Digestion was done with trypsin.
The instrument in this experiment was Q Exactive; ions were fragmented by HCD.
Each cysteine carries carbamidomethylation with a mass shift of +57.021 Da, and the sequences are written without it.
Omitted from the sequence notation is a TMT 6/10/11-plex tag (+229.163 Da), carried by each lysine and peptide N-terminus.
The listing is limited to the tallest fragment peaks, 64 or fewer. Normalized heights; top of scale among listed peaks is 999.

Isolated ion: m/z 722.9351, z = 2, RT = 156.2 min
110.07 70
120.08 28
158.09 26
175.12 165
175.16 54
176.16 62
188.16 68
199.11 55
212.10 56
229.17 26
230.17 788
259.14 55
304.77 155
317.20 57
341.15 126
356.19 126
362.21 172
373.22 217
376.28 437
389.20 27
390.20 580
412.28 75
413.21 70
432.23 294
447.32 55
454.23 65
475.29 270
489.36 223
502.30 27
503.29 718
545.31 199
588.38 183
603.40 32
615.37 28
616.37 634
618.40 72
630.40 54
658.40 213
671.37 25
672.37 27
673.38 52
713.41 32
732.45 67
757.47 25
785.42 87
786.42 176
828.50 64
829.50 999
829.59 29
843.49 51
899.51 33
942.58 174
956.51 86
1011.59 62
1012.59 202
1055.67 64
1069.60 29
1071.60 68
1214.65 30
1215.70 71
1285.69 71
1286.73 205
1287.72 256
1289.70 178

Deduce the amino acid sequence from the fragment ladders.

The neutral mass is 1443.856 Da for the 2+ precursor at m/z 722.9351.

Beginning at water plus a proton (19.018), read the y ions from the C-terminus:
y1 376.28: +357.26 = K(+229.16)
y2 489.36: +113.08 = L/I
y3 618.40: +129.04 = E
y4 732.45: +114.05 = N
y5 829.50: +97.05 = P
y6 942.58: +113.08 = L/I
y7 1055.67: +113.09 = L/I
Mass difference, last y ion to MH+: 389.19 = C(+57.02) with the terminal +229.16

Take a proton (1.007) as the start and read the b series from the N-terminus:
b1 390.20: +389.19 = C(+57.02) with the terminal +229.16
b2 503.29: +113.09 = L/I
b3 616.37: +113.08 = L/I
b? 956.51: +340.14 = residues left unassigned
b? 1069.60: +113.09 = L/I
What remains between the final b ion and the whole peptide (MH+, less water)? 357.25 = K(+229.16)

The matched peptide is CLIPNEIK, calculated mass 1443.853 Da. These steps cannot tell L from I.

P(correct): 99%
Peak labels: internal-PN 212.10, intact tag 230.17, internal-PNE 341.15, a1 362.21, y1 376.28, b1 390.20, internal-IPNE 454.23, a2 475.29, y2 489.36, b2 503.29, a3 588.38, b3 616.37, y3 618.40, y4 732.45, y5 829.50, y6 942.58, b6 956.51, y7 1055.67, b7 1069.60